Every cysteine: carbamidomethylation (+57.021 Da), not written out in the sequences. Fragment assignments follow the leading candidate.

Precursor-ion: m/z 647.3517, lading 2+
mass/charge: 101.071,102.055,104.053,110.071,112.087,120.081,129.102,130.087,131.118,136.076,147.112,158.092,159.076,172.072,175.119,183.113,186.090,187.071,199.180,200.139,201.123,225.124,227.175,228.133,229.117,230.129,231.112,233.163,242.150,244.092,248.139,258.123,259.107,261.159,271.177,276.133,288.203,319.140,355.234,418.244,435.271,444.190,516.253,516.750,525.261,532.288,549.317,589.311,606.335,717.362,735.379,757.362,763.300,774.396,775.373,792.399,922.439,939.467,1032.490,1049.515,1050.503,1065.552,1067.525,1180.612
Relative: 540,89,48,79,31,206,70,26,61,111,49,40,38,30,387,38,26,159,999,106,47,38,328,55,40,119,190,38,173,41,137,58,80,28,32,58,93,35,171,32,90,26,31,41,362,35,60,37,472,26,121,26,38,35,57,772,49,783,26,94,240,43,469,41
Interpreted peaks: 175.119 (y1); 288.203 (y2); 435.271 (y3); 549.317 (y4); 606.335 (y5); 735.379 (y6); 792.399 (y7); 939.467 (y8); 1067.525 (y9); 1180.612 (y10); 227.175 (b2); 355.234 (b3); 158.092 (y1-NH3); 271.177 (y2-NH3); 418.244 (y3-NH3); 532.288 (y4-NH3); 589.311 (y5-NH3); 717.362 (y6-H2O); 774.396 (y7-H2O); 775.373 (y7-NH3); 922.439 (y8-NH3); 1049.515 (y9-H2O); 1050.503 (y9-NH3); 525.261 (y9-H2O^2); 199.180 (a2); 159.076 (int(GE-CO)); 172.072 (int(GN)); 187.071 (int(GE)); 233.163 (int(FL-CO)); 242.150 (int(IQ)); 244.092 (int(GEG)); 248.139 (int(QF-CO)); 261.159 (int(FL)); 276.133 (int(QF)); 319.140 (int(GNF)); 101.071 (imm Q); 102.055 (imm E); 112.087 (imm R-NH3); 120.081 (imm F)
Assignment: IIQFGEGNFLR
Match probability: 99%
Precursor mass error: +0.9 ppm | Intensity explained: 83% | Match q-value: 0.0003 | Precursor neutral mass: 1292.689 Da | Residues the ladder does not order: none

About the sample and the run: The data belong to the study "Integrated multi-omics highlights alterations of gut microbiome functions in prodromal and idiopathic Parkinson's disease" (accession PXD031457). Fecal proteins reduced (DTT), alkylated (iodoacetamide), SP3 bead clean-up, trypsin digestion, two peptide elution fractions; nanoLC on Acclaim PepMap C18 coupled via TriVersa NanoMate to Q Exactive HF, full MS 350-1550 m/z at 120,000 resolution, label-free. The digestion used trypsin. The data come from Q Exactive HF.